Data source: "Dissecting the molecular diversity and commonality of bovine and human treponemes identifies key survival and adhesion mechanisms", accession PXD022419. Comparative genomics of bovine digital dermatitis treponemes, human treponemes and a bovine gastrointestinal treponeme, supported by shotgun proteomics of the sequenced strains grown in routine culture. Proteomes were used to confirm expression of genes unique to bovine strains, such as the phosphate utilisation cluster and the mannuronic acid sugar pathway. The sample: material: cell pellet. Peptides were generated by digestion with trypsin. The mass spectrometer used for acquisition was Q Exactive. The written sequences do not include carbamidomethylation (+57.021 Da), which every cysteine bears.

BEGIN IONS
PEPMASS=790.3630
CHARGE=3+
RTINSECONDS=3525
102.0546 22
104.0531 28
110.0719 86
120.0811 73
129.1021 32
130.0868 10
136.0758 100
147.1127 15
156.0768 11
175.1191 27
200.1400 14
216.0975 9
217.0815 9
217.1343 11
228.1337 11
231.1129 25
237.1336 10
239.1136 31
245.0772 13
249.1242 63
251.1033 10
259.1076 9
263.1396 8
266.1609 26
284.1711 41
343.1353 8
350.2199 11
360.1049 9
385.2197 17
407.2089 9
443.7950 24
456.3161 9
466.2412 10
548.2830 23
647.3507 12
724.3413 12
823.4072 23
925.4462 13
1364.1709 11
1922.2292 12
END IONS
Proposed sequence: EFSQIHVIDEDMDYVYTHK
Posterior probability: 0.90
Other candidates: none found
Mass error: -0.4 ppm
Bond coverage: 6 of 18
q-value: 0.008
Protein: ABC transporter, solute-binding protein (FUT82_08720, A0A0B7GSH4)
Location: 302-320
Observed mass: 2368.067 Da
Interpreted peaks:
| m/z | ion |
|---|---|
| 102.0546 | a_1 |
| 104.0531 | M immonium |
| 110.0719 | H immonium |
| 120.0811 | F immonium |
| 129.1021 | y_1-18 |
| 130.0868 | y_1-17 |
| 136.0758 | Y immonium |
| 147.1127 | y_1 |
| 216.0975 | SQ internal |
| 217.0815 | DE-28 internal |
| 237.1336 | HV internal |
| 239.1136 | TH internal |
| 245.0772 | DE internal |
| 249.1242 | a_2 |
| 259.1076 | b_2-18 |
| 263.1396 | YV internal |
| 266.1609 | y_2-18 |
| 284.1711 | y_2 |
| 350.2199 | IHV internal |
| 360.1049 | DED internal |
| 385.2197 | y_3 |
| 466.2412 | SQIH internal |
| 548.2830 | y_4 |
| 647.3507 | y_5 |
| 724.3413 | b_6-18 |
| 823.4072 | b_7-18 |
| 925.4462 | y_7 |